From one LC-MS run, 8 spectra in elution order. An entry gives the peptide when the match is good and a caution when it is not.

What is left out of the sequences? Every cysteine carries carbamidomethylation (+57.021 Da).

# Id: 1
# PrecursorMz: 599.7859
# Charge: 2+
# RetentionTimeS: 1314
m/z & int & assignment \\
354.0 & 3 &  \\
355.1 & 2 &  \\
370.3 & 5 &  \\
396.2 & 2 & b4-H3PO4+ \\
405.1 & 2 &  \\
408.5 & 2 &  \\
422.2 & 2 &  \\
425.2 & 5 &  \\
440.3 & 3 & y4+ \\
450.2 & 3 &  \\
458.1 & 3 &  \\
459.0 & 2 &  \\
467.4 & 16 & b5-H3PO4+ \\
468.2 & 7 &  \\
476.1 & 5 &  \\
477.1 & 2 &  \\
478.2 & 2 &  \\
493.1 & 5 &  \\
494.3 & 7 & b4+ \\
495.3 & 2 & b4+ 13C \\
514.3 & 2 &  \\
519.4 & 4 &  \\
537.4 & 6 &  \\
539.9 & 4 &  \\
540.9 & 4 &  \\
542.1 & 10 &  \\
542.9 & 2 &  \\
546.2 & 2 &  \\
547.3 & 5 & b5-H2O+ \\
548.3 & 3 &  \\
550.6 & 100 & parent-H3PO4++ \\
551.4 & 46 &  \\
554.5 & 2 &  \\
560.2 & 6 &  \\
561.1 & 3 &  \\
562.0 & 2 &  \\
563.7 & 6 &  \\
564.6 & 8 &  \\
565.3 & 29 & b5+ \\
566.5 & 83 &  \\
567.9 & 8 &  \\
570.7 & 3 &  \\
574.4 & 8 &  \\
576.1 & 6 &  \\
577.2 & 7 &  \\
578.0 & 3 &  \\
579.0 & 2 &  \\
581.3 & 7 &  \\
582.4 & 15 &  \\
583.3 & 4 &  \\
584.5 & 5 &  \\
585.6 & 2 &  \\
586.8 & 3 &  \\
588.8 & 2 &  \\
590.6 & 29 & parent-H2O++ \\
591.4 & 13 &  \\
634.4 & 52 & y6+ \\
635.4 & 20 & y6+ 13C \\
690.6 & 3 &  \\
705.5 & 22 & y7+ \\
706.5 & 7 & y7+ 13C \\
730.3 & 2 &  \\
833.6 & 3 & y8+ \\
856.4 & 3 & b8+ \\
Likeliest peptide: S[Phospho]PTQAPPPPAR [likely, 70%]; alternatively SPT[Phospho]QAPPPPAR [long shot, 25%]

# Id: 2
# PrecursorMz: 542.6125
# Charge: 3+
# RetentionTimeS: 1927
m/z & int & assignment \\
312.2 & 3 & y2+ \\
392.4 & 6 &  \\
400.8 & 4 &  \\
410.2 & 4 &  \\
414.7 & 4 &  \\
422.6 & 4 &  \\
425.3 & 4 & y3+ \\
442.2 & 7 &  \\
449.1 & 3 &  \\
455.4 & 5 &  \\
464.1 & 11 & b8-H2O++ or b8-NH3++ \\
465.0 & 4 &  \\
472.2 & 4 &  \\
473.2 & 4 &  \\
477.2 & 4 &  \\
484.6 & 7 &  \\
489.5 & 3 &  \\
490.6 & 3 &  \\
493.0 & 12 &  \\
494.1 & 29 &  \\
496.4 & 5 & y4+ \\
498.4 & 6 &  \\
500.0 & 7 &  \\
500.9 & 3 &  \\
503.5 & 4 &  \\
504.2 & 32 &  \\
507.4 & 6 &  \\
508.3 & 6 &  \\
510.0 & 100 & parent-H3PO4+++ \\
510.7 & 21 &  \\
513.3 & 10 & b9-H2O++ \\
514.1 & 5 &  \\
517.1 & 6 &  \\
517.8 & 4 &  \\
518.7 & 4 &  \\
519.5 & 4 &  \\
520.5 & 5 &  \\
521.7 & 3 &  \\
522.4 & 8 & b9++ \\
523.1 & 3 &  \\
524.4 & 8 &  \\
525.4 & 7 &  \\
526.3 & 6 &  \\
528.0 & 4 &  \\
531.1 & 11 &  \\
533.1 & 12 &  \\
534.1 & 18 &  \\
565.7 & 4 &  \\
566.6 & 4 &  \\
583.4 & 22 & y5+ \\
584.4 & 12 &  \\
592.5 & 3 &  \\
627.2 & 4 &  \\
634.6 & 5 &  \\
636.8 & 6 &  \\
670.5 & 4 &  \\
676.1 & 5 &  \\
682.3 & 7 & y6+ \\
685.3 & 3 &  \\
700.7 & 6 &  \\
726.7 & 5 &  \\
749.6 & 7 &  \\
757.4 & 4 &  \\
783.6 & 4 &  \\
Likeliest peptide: KKGSS[Phospho]FQTVSALHR [toss-up, 50%]; alternatively KKGS[Phospho]SFQTVSALHR [toss-up, 40%]

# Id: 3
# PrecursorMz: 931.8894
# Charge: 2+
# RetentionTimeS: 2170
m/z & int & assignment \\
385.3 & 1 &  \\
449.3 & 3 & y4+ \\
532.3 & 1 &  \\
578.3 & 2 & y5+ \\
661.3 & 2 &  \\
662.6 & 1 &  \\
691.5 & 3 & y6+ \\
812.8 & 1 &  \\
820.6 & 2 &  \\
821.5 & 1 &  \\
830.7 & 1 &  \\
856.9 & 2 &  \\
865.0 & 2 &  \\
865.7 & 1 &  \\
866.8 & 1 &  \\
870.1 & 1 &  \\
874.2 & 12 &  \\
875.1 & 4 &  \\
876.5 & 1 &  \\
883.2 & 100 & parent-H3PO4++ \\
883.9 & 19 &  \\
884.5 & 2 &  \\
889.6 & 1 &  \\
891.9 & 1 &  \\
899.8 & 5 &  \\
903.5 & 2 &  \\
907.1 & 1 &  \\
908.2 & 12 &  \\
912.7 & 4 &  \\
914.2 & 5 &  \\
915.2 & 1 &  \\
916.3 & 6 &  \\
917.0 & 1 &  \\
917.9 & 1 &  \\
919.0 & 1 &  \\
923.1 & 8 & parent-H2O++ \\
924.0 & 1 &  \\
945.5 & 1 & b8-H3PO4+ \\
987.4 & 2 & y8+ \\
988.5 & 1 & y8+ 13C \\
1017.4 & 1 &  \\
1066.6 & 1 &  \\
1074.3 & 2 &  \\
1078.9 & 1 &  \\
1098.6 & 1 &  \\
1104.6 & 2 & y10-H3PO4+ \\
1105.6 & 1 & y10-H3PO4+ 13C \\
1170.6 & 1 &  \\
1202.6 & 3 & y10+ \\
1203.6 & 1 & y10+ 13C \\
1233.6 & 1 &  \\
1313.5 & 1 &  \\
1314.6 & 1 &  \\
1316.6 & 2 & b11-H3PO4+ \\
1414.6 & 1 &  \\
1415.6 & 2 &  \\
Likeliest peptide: [Gln->pyro-Glu]-QKYEESQS[Phospho]ELESSQK [very likely, 90%]; alternatively [Gln->pyro-Glu]-QKYEES[Phospho]QSELESSQK [long shot, 10%]
Elemental formula: C74H116N19O35P
Backbone bonds with an ion: 5 of 14
Order not shown by the fragments: Q1-E5, S6-Q7, S8-E9, S12-K15

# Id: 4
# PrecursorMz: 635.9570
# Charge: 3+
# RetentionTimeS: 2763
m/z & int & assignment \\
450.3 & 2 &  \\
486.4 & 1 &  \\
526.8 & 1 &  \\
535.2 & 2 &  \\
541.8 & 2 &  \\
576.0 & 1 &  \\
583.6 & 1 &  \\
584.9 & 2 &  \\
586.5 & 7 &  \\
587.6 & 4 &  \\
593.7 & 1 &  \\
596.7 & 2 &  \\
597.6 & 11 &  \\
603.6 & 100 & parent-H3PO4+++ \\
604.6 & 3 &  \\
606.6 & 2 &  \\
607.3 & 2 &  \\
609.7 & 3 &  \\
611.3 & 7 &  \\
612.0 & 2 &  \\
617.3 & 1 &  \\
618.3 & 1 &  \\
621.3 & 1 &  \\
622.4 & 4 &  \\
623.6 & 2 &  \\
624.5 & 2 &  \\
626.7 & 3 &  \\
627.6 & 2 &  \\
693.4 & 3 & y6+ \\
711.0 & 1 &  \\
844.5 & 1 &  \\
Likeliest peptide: SLERPSS[Phospho]SASMAGDFRK [long shot, 35%]; alternatively SLERPS[Phospho]SSASMAGDFRK [long shot, 30%]; alternatively SLERPSSSAS[Phospho]MAGDFRK [long shot, 20%]; alternatively SLERPSSS[Phospho]ASMAGDFRK [long shot, 10%]

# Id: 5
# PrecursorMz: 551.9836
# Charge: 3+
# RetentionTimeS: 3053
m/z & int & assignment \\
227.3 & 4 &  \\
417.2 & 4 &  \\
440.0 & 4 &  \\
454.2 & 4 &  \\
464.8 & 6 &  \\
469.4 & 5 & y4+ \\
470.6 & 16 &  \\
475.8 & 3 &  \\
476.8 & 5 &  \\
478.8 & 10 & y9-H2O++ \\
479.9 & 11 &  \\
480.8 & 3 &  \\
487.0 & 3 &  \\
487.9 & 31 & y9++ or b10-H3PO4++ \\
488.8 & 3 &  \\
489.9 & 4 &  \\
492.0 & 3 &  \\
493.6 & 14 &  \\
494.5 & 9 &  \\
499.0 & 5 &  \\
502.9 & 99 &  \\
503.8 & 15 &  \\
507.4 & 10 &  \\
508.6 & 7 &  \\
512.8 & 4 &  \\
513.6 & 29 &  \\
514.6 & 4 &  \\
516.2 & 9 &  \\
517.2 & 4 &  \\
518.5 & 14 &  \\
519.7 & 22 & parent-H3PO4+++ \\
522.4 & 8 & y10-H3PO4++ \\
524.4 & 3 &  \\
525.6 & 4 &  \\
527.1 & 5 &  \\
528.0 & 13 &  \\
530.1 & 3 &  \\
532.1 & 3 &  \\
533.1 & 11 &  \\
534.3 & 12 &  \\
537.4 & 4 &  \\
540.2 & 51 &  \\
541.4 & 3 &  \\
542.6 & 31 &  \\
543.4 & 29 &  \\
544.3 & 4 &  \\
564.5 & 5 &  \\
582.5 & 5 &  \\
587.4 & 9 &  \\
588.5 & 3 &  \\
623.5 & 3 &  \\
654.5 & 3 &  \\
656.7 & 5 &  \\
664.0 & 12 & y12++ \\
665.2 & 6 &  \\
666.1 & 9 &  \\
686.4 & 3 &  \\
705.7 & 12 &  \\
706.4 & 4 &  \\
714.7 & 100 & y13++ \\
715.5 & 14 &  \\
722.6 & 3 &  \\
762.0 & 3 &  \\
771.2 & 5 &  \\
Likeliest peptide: ILTGKS[Phospho]PPPTLPKPK [very likely, 95%]
Elemental formula: C74H129N18O22P
Backbone bonds with an ion: 3 of 14
Order not shown by the fragments: G4-L11, P12-K15

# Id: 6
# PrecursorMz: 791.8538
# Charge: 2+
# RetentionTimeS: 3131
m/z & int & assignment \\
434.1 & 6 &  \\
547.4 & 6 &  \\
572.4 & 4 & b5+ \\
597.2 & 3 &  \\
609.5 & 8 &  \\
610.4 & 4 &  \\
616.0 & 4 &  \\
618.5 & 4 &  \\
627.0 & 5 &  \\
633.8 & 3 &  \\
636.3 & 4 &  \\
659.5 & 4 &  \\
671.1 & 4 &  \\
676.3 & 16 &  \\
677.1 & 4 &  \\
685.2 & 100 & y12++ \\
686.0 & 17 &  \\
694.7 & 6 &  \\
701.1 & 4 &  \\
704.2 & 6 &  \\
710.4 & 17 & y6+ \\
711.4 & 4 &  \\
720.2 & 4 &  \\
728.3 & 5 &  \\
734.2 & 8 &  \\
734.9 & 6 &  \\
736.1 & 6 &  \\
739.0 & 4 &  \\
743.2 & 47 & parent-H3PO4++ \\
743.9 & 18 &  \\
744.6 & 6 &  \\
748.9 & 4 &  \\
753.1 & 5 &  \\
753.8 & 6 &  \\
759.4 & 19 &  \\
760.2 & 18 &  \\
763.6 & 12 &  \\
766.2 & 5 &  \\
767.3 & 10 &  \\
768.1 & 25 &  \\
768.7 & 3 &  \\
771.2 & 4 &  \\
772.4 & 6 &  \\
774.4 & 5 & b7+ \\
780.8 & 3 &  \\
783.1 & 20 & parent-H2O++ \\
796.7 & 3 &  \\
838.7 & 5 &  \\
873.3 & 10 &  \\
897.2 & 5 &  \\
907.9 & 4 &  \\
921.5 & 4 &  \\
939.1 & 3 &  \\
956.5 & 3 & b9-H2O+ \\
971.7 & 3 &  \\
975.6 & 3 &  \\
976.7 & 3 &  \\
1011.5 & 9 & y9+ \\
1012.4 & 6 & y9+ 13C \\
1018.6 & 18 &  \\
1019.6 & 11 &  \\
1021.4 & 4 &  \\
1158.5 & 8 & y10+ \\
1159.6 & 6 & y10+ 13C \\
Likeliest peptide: VDPIM[Oxidation]SDVTPTS[Phospho]PK [likely, 70%]; alternatively VDPIM[Oxidation]SDVT[Phospho]PTSPK [long shot, 10%]; alternatively VDPIM[Oxidation]SDVTPT[Phospho]SPK [long shot, 10%]

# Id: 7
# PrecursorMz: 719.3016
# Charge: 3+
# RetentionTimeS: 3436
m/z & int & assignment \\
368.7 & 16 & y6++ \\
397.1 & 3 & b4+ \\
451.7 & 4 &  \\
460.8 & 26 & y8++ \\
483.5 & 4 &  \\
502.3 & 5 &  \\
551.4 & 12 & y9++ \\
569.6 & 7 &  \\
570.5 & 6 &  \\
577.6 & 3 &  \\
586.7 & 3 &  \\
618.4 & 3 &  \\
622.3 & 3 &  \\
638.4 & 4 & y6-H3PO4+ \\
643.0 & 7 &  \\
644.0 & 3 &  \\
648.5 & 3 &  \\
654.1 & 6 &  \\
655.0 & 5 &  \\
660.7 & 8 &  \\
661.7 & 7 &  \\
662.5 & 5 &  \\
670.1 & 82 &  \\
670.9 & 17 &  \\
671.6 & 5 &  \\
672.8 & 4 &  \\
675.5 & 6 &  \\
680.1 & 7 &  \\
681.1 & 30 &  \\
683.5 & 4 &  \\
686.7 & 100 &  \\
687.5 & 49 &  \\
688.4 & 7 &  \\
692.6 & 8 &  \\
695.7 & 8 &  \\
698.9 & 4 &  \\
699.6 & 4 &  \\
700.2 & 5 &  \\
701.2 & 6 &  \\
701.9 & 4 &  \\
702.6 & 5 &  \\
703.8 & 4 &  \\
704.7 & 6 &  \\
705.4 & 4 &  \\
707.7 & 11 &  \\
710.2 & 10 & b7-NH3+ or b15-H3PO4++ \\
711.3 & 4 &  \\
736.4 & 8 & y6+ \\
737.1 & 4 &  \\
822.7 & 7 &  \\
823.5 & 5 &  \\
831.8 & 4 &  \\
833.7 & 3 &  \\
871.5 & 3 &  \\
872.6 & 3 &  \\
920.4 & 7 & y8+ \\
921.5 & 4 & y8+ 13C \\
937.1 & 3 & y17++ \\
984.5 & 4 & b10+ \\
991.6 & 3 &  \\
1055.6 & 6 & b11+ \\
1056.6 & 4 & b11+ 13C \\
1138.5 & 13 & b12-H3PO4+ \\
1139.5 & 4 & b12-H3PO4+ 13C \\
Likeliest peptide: DPALDTNGSLAT[Phospho]PSPS[Phospho]PEAR [very likely, 95%]
Elemental formula: C83H136N24O39P2
Backbone bonds with an ion: 6 of 19
Order not shown by the fragments: D1-A3, D5-L10, P13-S14, P15-R20

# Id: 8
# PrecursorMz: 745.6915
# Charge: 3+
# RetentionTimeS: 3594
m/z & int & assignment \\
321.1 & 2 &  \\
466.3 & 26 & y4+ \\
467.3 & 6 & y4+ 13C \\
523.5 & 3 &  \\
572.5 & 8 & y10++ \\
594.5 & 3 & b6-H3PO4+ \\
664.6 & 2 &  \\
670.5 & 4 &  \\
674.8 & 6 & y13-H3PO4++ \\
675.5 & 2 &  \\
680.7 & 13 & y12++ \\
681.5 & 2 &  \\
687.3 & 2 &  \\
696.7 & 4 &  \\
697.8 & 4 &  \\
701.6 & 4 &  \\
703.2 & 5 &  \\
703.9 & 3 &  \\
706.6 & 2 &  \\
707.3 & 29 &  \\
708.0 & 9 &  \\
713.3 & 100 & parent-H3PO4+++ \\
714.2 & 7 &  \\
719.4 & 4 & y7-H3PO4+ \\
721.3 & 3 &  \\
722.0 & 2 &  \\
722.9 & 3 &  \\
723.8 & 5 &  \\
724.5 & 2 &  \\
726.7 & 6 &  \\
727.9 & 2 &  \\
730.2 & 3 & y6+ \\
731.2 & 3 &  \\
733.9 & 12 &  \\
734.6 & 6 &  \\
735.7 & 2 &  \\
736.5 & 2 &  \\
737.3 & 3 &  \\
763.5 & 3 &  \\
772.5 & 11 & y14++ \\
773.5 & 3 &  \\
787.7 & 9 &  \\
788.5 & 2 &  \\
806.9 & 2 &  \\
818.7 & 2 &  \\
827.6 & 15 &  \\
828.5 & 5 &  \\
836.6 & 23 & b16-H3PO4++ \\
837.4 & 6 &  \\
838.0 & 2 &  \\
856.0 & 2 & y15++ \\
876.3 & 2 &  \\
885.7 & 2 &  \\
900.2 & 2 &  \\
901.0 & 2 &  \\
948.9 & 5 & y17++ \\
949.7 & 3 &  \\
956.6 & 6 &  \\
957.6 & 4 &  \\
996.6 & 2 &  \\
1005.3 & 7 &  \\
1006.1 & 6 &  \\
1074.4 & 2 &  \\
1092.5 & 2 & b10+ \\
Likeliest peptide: KPLSVS[Phospho]PSTDGLRSPS[Phospho]PPPR [very likely, 85%]; alternatively KPLSVS[Phospho]PSTDGLRS[Phospho]PSPPPR [long shot, 5%]
Elemental formula: C90H153N27O35P2
Backbone bonds with an ion: 7 of 19
Order not shown by the fragments: K1-L3, S4-V5, P7-S8, T9-D10, G11-S14, P15-S16, P17-R20

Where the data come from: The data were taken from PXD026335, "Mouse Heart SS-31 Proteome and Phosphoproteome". The sample analysed here came from Mus musculus. The study asks how aging changes the heart proteome and phosphoproteome in mice, and whether the mitochondria-targeted peptide elamipretide (SS-31) reverses these changes. Hearts from young mice, old mice, and old mice treated with elamipretide for 8 weeks were analysed by label-free shotgun proteomics. Sample details: material: heart; extract: phosphopeptide enrichment (Fe-IMAC); method: LTQ Orbitrap Velos, CID ion trap MS/MS. Enzymatic digestion was performed using trypsin. The technique used to fragment the peptides was CID. Expect fragment mass errors of up to 0.5 m/z.